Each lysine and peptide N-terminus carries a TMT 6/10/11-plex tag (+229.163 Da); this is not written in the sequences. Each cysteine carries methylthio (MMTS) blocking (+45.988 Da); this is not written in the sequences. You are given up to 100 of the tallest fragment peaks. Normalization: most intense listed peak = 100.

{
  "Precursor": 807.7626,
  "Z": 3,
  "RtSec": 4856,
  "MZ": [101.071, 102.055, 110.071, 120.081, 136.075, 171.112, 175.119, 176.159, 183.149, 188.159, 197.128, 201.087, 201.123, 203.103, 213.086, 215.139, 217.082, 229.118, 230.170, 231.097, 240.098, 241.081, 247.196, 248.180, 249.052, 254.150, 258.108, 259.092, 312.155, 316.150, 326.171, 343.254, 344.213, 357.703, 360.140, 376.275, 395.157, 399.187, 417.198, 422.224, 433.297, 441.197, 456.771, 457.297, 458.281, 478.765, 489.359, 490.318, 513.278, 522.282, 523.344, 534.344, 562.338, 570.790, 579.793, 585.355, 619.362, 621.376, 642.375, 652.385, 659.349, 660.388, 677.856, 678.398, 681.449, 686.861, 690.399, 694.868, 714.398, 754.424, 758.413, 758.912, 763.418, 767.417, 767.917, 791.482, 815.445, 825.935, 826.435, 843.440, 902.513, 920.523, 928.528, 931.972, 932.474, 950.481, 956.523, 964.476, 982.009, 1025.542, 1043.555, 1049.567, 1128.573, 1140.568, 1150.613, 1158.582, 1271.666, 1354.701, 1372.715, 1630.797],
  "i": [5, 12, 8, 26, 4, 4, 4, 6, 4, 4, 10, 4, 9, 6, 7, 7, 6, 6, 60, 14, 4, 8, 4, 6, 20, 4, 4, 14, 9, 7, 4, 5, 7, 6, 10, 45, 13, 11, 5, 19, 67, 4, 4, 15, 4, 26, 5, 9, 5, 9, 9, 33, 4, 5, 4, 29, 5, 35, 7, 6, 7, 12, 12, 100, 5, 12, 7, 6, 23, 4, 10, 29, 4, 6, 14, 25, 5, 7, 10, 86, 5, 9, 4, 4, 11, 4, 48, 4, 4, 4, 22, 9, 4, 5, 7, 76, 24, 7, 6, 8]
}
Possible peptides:
1. NLQEEISDLTEQ[Deamidated]LGSTGK [99%]
Chemical formula: C97[13C]8H175N23[15N]2O39; Precursor mass error: -1.2 ppm; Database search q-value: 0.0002; Organism: Mus musculus; Measured neutral mass: 2420.266 Da; Order not shown by the fragments: none
Assignments:
- immonium Q, 101.071
- immonium E, 102.055
- internal LG, 171.112
- internal LT-H2O, 197.128
- internal IS, 201.123
- internal TE-CO, 203.103
- internal TE-H2O, 213.086
- internal LT, 215.139
- internal DL, 229.118
- whole tag, 230.170
- internal TE, 231.097
- internal QE-H2O, 240.098
- internal EE-H2O, 241.081
- internal QE, 258.108
- internal EE, 259.092
- internal ISD, 316.150
- b1, 344.213
- internal TEQ[Deamidated], 360.140
- y1, 376.275
- internal SDLT, 417.198
- y2, 433.297
- b2, 457.297
- y3, 534.344
- b3, 585.355
- y4, 621.376
- y5-H2O, 660.388
- y5, 678.398
- b4, 714.398
- y6, 791.482
- a5, 815.445
- b5, 843.440
- y7-H2O, 902.513
- y7, 920.523
- a6, 928.528
- b6, 956.523
- b7-H2O, 1025.542
- b7, 1043.555
- y8, 1049.567
- b8-H2O, 1140.568
- y9, 1150.613
- b8, 1158.582
- b9, 1271.666
- b10-H2O, 1354.701
- b10, 1372.715
- b12, 1630.797

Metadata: The material is from Mus musculus. Conditions of this sample: strain: C57BL/6J; material: quadriceps muscle; extract: TiO2 phosphopeptide enrichment (acetyl-lysine flow-through); sex: female; mixed groups: young, aged, aged + Corylin, pooled reference. Digestion enzyme: trypsin. Analysis was carried out on Orbitrap Fusion Lumos.